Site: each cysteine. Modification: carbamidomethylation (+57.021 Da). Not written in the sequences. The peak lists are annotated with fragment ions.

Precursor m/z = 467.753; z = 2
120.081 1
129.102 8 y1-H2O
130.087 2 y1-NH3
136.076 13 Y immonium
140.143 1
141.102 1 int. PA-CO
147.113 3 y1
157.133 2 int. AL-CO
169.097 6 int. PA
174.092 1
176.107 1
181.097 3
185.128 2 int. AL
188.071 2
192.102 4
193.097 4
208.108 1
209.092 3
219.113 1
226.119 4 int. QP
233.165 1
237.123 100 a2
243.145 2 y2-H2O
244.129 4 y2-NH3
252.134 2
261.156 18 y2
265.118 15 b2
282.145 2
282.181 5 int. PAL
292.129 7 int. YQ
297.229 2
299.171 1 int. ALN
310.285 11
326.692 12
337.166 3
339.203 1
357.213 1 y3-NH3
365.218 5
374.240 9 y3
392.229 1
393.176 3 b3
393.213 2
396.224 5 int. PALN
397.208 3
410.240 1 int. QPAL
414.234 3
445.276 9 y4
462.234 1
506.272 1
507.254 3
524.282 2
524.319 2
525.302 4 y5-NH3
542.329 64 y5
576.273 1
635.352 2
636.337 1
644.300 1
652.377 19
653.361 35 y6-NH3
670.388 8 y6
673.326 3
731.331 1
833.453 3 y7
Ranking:
- TYQPALNK, confident
PTMs: none
Formula: C42H67N11O13
Theoretical neutral mass: 933.4920 Da
Explained intensity: 75%
Bond coverage: 7 of 7
Measured neutral mass: 933.491 Da

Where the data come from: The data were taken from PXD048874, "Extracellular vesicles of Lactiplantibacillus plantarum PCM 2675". Sample details: organism: Lactiplantibacillus plantarum; strain: PCM 2675; material: extracellular vesicles; medium: MRS agar. The digesting enzyme was trypsin. Run on Q Exactive HF.